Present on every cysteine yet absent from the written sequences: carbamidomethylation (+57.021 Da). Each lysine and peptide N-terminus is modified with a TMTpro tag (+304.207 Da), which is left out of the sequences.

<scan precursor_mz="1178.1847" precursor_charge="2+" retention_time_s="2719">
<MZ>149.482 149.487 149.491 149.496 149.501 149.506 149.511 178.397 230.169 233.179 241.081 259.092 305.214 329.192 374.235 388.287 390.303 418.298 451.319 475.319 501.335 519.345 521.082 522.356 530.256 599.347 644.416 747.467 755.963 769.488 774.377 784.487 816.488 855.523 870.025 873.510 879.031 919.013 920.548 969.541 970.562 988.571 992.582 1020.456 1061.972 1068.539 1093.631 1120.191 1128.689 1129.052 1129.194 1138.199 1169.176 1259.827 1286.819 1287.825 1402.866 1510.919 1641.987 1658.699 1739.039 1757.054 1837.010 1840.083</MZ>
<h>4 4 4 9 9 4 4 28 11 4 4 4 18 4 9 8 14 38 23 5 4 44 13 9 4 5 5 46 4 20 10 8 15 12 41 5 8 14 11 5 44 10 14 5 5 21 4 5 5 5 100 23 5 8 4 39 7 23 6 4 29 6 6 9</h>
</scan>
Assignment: ITPPAAKPGS[+79.9663]PQAK - high
Chemical formula: C85[13C]21H179N20[15N]6O30P; Calculated monoisotopic mass: 2354.3545 Da; Precursor mass error: +0.2 ppm; Explained intensity: 72%; Backbone bonds with an ion: 8 of 13; Species: Homo sapiens; Measured neutral mass: 2354.355 Da; Order taken from the database: P3-A5, P8-S10, P11-Q12
Annotated peaks: precursor-H3PO4++ (1129.194), y4+ (747.467), y7-H3PO4+ (970.562), b2+ (519.345), y12-H3PO4++ (870.025), b7+ (1287.825), b1+ (418.298), y12-H3PO4+ (1739.039), b10-H3PO4+ (1510.919), y1+ (451.319), y7+ (1068.539), internal PPAAK (769.488), whole tag (305.214), y5-H3PO4+ (816.488), y12++ (919.013), a1+ (390.303), b6+ (855.523), y13-H3PO4++ (920.548), y13-H3PO4+ (1840.083), y2+ (522.356), a7+ (1259.827), b5+ (784.487), y8-H3PO4+ (1402.866), y11-H3PO4+ (1641.987), y12+ (1837.010), b7++ (644.416), precursor-H2O++ (1169.176), y13++ (969.541), y6-H3PO4+ (873.510), b10-H3PO4++ (755.963), b2-H2O+ (501.335)

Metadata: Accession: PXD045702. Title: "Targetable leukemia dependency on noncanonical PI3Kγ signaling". The sample was prepared from Homo sapiens. Conditions of this sample: extract: phosphopeptide enrichment (Fe-NTA). Enzymatic digestion was performed using trypsin. The instrument was Orbitrap Fusion Lumos, and the fragmentation method was HCD.